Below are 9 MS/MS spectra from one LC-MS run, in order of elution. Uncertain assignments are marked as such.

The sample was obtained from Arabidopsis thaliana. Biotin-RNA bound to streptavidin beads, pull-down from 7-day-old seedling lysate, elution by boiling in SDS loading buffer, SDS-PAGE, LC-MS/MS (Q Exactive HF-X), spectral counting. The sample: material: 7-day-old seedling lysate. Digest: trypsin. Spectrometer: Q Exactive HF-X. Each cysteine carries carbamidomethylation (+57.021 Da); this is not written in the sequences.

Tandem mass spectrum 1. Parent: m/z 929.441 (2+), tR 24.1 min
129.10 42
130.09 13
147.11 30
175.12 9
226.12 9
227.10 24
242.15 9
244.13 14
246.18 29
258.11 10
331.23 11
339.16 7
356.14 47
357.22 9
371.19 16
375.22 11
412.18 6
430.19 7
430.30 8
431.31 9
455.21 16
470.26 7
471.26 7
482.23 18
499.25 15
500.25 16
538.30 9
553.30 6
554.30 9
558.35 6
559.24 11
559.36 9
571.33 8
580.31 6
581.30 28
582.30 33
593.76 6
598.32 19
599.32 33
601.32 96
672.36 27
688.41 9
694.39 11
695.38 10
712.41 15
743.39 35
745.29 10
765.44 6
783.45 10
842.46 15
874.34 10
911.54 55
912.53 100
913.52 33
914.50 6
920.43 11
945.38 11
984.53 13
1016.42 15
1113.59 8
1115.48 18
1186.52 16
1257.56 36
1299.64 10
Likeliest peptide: KDGEEGEEAAVAAPEEVK [high]
Peak identities: 147.11 = y1, 246.18 = y2, 375.22 = y3, 601.32 = y5, 672.36 = y6, 743.39 = y7, 842.46 = y8, 984.53 = y10, 1113.59 = y11, 1299.64 = y13, 244.13 = b2, 430.19 = b4, 559.24 = b5, 874.34 = b8, 945.38 = b9, 1016.42 = b10, 1115.48 = b11, 1186.52 = b12, 593.76 = b12^2, 1257.56 = b13, 129.10 = y1-H2O, 130.09 = y1-NH3, 226.12 = b2-H2O, 227.10 = b2-NH3, 412.18 = b4-H2O, 920.43 = parent-H2O^2, 242.15 = int. AAV, 356.14 = int. PEE, 371.19 = int. EAAV, 455.21 = int. PEEV

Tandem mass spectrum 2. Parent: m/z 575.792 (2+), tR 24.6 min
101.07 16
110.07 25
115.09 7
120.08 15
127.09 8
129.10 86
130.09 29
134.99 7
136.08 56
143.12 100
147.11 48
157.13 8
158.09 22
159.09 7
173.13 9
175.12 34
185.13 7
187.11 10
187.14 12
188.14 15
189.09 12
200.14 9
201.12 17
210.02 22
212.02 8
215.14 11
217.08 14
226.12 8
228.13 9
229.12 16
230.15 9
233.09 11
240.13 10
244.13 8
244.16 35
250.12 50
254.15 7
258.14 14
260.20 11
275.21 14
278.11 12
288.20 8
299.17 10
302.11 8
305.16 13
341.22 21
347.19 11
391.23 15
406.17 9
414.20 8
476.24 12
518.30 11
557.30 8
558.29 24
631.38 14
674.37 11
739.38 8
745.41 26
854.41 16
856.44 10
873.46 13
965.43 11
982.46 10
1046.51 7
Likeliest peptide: NYQAVVEAEK [high]
Peak identities: 147.11 = y1, 347.19 = y3, 476.24 = y4, 674.37 = y6, 745.41 = y7, 873.46 = y8, 278.11 = b2, 406.17 = b3, 129.10 = y1-H2O, 130.09 = y1-NH3, 258.14 = y2-H2O, 856.44 = y8-NH3, 250.12 = a2, 299.17 = int. QAV, 101.07 = Q immonium, 136.08 = Y immonium

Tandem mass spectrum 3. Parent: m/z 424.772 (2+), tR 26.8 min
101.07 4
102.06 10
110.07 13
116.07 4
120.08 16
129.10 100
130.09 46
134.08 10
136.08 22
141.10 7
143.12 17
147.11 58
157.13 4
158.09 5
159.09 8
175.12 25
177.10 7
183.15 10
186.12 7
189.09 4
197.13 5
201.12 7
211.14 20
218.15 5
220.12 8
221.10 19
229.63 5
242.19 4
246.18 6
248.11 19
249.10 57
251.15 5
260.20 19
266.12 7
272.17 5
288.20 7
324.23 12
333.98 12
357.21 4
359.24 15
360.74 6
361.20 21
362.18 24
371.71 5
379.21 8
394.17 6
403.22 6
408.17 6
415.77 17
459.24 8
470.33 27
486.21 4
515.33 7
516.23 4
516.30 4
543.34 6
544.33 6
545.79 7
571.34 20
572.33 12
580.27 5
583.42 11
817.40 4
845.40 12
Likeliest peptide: QHLPLIK [high]
Peak identities: 147.11 = y1, 260.20 = y2, 470.33 = y4, 583.42 = y5, 360.74 = y6^2, 266.12 = b2, 379.21 = b3, 129.10 = y1-H2O, 130.09 = y1-NH3, 242.19 = y2-H2O, 248.11 = b2-H2O, 249.10 = b2-NH3, 361.20 = b3-H2O, 362.18 = b3-NH3, 459.24 = b4-NH3, 229.63 = b4-H2O^2, 571.34 = b5-H2O, 101.07 = a1, 415.77 = parent-H2O^2, 183.15 = int. LP-CO, 211.14 = int. LP, 251.15 = int. HL, 324.23 = int. LPL, 110.07 = H immonium

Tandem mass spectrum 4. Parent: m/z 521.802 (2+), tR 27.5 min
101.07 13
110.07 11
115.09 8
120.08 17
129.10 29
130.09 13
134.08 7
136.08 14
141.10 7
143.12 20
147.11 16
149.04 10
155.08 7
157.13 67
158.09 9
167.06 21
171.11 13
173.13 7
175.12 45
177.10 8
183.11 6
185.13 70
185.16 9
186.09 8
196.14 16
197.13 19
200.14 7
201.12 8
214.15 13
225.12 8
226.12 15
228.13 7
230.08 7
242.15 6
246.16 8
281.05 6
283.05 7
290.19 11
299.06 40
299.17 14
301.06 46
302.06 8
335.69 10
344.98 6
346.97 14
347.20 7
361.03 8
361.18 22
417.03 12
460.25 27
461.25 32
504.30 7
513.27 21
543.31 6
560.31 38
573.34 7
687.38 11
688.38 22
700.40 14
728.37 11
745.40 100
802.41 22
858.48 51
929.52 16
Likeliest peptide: LALGQVNTAR [high]
Peak identities: 175.12 = y1, 246.16 = y2, 347.20 = y3, 461.25 = y4, 560.31 = y5, 688.38 = y6, 745.40 = y7, 858.48 = y8, 929.52 = y9, 185.13 = b2, 158.09 = y1-NH3, 335.69 = y6-H2O^2, 728.37 = y7-NH3, 157.13 = a2, 143.12 = int. LG-CO, 171.11 = int. LG, 186.09 = int. GQ, 200.14 = int. QV-CO, 228.13 = int. QV, 242.15 = int. ALG, 299.17 = int. LGQ, 101.07 = Q immonium

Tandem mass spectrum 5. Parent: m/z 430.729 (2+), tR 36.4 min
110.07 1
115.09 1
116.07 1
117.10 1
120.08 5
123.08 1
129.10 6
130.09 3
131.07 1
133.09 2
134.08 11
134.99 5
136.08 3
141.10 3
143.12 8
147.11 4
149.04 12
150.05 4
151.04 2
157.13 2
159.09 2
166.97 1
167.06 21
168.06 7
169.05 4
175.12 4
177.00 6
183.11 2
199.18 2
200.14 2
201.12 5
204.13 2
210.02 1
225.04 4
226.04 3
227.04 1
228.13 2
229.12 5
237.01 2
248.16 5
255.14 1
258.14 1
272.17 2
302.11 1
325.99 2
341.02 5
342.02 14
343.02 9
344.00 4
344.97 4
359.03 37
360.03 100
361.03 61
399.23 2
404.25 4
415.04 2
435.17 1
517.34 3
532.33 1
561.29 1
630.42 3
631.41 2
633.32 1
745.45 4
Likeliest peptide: IDWELGK [medium]
Peak identities: 147.11 = y1, 204.13 = y2, 229.12 = b2, 129.10 = y1-H2O, 130.09 = y1-NH3, 201.12 = a2, 159.09 = W immonium

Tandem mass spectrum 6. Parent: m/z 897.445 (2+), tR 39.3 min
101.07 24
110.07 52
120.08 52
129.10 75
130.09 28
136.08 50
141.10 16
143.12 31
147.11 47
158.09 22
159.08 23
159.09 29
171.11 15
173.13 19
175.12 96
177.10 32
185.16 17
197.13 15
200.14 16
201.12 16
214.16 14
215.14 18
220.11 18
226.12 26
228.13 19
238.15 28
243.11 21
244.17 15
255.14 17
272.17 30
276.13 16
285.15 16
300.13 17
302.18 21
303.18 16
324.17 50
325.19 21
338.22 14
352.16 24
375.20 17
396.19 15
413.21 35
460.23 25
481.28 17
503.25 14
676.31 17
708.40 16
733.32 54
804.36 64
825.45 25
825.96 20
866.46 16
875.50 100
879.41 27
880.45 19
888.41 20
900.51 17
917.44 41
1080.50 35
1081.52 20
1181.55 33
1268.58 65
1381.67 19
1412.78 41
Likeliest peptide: LGNQLSTYLAGSEGNNR [high]
Peak identities: 175.12 = y1, 460.23 = y4, 676.31 = y6, 733.32 = y7, 804.36 = y8, 917.44 = y9, 1080.50 = y10, 1181.55 = y11, 1268.58 = y12, 1381.67 = y13, 171.11 = b2, 285.15 = b3, 413.21 = b4, 158.09 = y1-NH3, 396.19 = b4-NH3, 143.12 = a2, 300.13 = int. GNQ, 101.07 = Q immonium, 136.08 = Y immonium

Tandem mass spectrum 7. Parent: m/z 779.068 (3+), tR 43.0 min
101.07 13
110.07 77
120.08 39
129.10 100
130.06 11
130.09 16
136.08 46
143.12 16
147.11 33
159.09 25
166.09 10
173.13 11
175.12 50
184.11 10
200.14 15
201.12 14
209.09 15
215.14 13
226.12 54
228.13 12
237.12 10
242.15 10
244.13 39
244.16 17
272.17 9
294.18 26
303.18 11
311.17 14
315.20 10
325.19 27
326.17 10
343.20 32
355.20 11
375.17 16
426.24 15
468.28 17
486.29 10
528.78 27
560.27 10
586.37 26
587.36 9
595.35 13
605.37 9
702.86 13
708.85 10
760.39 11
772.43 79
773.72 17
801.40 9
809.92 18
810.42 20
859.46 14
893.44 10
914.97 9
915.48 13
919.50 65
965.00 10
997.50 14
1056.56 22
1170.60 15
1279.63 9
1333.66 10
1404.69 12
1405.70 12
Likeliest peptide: DKVM(ox)QVTIAYNHFGEGLIQR [high]
Peak identities: 175.12 = y1, 303.18 = y2, 586.37 = y5, 772.43 = y7, 919.50 = y8, 1056.56 = y9, 528.78 = y9^2, 1170.60 = y10, 1333.66 = y11, 1404.69 = y12, 702.86 = y12^2, 809.92 = y14^2, 859.46 = y15^2, 244.13 = b2, 343.20 = b3, 1279.63 = b11, 708.85 = b12^2, 801.40 = y14-NH3^2, 914.97 = y16-NH3^2, 226.12 = b2-H2O, 325.19 = b3-H2O, 326.17 = b3-NH3, 426.24 = b4-CH4SO, 315.20 = a3, 173.13 = int. VT-CO, 200.14 = int. QV-CO, 201.12 = int. VT, 215.14 = int. TI, 228.13 = int. QV, 242.15 = int. IQ, 375.17 = int. VM(ox)Q, 101.07 = Q immonium, 110.07 = H immonium, 120.08 = F immonium, 136.08 = Y immonium, 810.42 = y14^2+i, 915.48 = y16-NH3^2+i, 1405.70 = y12+i

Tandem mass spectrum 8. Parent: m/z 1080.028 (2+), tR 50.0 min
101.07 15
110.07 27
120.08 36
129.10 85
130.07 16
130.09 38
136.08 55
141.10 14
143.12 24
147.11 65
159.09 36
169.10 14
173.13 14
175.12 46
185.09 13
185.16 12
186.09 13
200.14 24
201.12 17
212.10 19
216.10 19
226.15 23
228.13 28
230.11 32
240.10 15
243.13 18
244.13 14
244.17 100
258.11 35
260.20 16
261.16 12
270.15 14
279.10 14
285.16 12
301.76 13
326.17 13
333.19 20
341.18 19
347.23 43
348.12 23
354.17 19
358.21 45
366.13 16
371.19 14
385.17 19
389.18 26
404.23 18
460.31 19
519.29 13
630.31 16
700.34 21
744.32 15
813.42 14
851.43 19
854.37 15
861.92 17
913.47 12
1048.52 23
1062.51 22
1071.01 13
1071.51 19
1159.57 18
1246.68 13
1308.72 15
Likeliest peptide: KDGVFM(ox)YFEDNAGVIVNPK [low]
Peak identities: 147.11 = y1, 244.17 = y2, 358.21 = y3, 129.10 = y1-H2O, 130.09 = y1-NH3, 226.15 = y2-H2O, 341.18 = y3-NH3, 1071.01 = parent-H2O^2, 1071.51 = parent-NH3^2, 228.13 = int. AGV, 120.08 = F immonium, 136.08 = Y immonium

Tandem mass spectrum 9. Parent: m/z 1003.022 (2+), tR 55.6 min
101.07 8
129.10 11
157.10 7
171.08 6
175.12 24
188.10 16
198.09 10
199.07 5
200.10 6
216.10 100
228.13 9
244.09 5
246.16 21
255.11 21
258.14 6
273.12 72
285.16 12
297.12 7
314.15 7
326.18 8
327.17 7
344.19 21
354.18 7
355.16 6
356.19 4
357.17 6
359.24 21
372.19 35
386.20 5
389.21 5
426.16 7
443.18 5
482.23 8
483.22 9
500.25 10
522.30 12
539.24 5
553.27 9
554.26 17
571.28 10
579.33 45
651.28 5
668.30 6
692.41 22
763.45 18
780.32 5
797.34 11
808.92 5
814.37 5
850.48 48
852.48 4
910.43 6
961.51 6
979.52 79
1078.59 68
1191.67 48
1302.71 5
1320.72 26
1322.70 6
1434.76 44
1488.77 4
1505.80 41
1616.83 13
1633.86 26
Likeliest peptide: NTGVQANELVESALGYIAR [high]
Peak identities: 175.12 = y1, 246.16 = y2, 359.24 = y3, 522.30 = y4, 579.33 = y5, 692.41 = y6, 763.45 = y7, 850.48 = y8, 979.52 = y9, 1078.59 = y10, 1191.67 = y11, 1320.72 = y12, 1434.76 = y13, 1505.80 = y14, 1633.86 = y15, 216.10 = b2, 273.12 = b3, 372.19 = b4, 500.25 = b5, 571.28 = b6, 814.37 = b8, 961.51 = y9-H2O, 1302.71 = y12-H2O, 1488.77 = y14-NH3, 1616.83 = y15-NH3, 808.92 = y15-NH3^2, 198.09 = b2-H2O, 199.07 = b2-NH3, 255.11 = b3-H2O, 354.18 = b4-H2O, 355.16 = b4-NH3, 482.23 = b5-H2O, 483.22 = b5-NH3, 553.27 = b6-H2O, 554.26 = b6-NH3, 668.30 = b7-NH3, 797.34 = b8-NH3, 910.43 = b9-NH3, 188.10 = a2, 344.19 = a4, 129.10 = int. GV-CO, 157.10 = int. GV, 200.10 = int. QA, 228.13 = int. VQ, 244.09 = int. NE, 258.14 = int. TGV, 285.16 = int. GVQ, 314.15 = int. QAN, 356.19 = int. GVQA, 357.17 = int. NEL, 386.20 = int. TGVQ, 101.07 = Q immonium